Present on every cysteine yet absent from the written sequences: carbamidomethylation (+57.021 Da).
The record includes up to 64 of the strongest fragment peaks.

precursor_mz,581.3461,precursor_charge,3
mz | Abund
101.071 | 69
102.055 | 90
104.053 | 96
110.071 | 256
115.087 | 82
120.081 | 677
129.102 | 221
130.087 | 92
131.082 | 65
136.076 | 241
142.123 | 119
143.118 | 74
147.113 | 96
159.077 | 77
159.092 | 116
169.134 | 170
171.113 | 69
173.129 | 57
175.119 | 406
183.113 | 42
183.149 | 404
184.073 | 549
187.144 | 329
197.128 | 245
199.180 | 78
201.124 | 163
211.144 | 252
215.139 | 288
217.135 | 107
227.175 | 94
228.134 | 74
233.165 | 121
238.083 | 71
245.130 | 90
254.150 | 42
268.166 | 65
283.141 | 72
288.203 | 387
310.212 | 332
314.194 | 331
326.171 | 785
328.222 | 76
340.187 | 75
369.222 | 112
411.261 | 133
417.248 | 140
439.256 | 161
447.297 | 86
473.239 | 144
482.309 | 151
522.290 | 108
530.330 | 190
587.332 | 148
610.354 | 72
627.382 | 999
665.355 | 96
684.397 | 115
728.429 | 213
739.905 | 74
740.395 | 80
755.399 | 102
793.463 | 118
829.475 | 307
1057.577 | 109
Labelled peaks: imm. E = 102.06, imm. F = 120.08, y(1) = 175.12, int(PL-CO) = 183.15, a(2) = 187.14, b(2)-H2O = 197.13, int(PL) = 211.14, b(2) = 215.14, int(FP-CO) = 217.14, int(FP) = 245.13, y(2) = 288.20, b(3)-H2O = 310.21, y(5)++ = 314.19, int(PLD) = 326.17, b(3) = 328.22, int(PLE) = 340.19, y(3) = 417.25, int(PLDI) = 439.26, int(FPLD) = 473.24, y(4) = 530.33, y(5)-NH3 = 610.35, y(5) = 627.38, y(6) = 728.43, y(7) = 829.48
ID: LTLFPLDITTPLELR
Conf.: fairly high, 90%
PTMs: none
Molecular formula: C82H136N18O23
Calculated mass: 1741.0026 Da
Share of listed intensity explained: 60%
Bond coverage: 9 of 14
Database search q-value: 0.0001
Observed mass: 1741.016 Da
Residues whose order the peaks leave open: L1-T2, F4-I8

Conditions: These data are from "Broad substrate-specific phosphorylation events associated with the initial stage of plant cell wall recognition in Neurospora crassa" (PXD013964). Species: Neurospora crassa. Conditions of this sample: strain: FGSC 2489; genotype: wild type; medium: Vogel's salts, pre-grown on 2% sucrose; treatment: glucomannodextrins; dose: 2 mM; time: 2 minute. The proteins underwent trypsin digestion. Acquisition was done on Q Exactive.